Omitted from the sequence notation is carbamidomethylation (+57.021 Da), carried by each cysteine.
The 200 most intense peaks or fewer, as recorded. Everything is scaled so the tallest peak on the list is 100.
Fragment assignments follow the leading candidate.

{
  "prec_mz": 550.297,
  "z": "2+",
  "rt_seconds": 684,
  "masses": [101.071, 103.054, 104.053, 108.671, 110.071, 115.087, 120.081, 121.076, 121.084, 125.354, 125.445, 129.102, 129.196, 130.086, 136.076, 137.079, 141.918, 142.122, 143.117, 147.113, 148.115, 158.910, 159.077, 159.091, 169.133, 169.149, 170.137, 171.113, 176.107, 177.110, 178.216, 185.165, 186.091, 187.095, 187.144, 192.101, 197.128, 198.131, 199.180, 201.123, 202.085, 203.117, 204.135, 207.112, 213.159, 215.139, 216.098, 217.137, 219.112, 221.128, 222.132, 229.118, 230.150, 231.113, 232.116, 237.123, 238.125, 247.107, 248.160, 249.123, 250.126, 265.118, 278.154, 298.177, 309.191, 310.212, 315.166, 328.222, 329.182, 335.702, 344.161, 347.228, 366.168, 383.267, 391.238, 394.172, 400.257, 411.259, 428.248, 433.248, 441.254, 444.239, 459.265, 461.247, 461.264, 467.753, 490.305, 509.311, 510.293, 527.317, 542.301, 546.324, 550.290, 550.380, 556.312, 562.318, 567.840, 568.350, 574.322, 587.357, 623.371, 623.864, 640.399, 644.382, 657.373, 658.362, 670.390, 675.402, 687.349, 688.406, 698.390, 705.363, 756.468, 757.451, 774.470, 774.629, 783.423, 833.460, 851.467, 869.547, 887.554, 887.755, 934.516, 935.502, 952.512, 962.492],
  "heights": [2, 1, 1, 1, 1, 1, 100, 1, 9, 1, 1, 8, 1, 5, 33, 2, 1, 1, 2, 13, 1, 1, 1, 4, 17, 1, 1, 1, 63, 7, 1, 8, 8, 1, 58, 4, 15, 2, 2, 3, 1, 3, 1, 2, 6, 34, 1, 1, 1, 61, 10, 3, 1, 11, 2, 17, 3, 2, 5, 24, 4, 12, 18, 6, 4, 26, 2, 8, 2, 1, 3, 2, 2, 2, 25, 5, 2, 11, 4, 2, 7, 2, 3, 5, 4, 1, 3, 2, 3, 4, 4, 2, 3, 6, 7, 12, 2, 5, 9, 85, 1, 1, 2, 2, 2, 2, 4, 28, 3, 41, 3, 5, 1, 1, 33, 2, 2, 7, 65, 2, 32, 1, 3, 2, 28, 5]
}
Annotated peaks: immonium M (104.053), immonium F (120.081), immonium F 13C (121.084), y1-H2O (129.102), y1-NH3 (130.086), immonium Y (136.076), immonium Y 13C (137.079), y1 (147.113), y1 13C (148.115), int PV-CO (169.133), int PV-CO 13C (170.137), int VL-CO (185.165), int PV (197.128), int PV 13C (198.131), int VL (213.159), a2 (221.128), a2 13C (222.132), b2-H2O (231.113), b2-H2O 13C (232.116), int TY-CO (237.123), int TY-CO 13C (238.125), int TY-H2O (247.107), b2 (249.123), b2 13C (250.126), int TY (265.118), y2 (278.154), int TPV (298.177), int PVL (310.212), y6-H2O^2 (335.702), int TYT (366.168), y3 (391.238), b3-H2O (394.172), int TPVL (411.259), int PVLM (441.254), y8-H2O^2 (467.753), y4 (490.305), y5 (587.357), y6-H2O (670.390), y6 (688.406), y7-H2O (833.460), y7 (851.467), y8 (952.512)
Assignment: FTYTPVLMK (confident, 99%)
Molecular formula: C53H82N10O13S
Explained intensity: 60%
Backbone bonds with an ion: 8 of 8
Measured neutral mass: 1098.579 Da
Stretches of unproven order: none

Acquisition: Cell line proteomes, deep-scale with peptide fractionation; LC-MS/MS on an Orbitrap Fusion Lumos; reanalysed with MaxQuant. Digestion protease: trypsin. These spectra were measured on Orbitrap Fusion Lumos.